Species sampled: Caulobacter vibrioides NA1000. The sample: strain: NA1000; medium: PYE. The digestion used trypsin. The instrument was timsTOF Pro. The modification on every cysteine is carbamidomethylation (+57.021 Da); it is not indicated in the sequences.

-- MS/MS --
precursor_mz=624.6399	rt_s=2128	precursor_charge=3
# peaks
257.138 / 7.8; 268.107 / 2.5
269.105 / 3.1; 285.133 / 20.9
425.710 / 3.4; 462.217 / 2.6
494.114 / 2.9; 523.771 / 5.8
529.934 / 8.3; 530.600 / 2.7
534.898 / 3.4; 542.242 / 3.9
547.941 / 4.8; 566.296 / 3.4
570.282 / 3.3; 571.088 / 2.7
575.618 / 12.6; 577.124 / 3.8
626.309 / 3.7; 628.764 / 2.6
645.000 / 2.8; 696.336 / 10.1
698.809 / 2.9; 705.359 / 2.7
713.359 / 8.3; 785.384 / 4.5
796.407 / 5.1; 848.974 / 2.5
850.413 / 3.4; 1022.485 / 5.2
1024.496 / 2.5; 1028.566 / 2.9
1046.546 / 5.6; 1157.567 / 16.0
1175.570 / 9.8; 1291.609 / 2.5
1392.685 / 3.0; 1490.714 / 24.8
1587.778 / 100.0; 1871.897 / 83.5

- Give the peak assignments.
  y4	566.30
y5 +F	713.36
y6 +H	850.41
y6^2	425.71
y8 +PV	1046.55
y8^2	523.77
y9 +E	1175.57
y11^2 +TD	696.34
y12 +V	1490.71
y13 +P	1587.78
y14^3 +H	575.62
b2 +FH	285.13
b8^2	462.22
b9 +V	1022.49
y9-18	1157.57
y13-18^2	785.38
a2	257.14
prec	1871.90
internal PVTDE	542.24

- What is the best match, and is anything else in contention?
  FHPVTDEPVHFDLYR (high, 99%)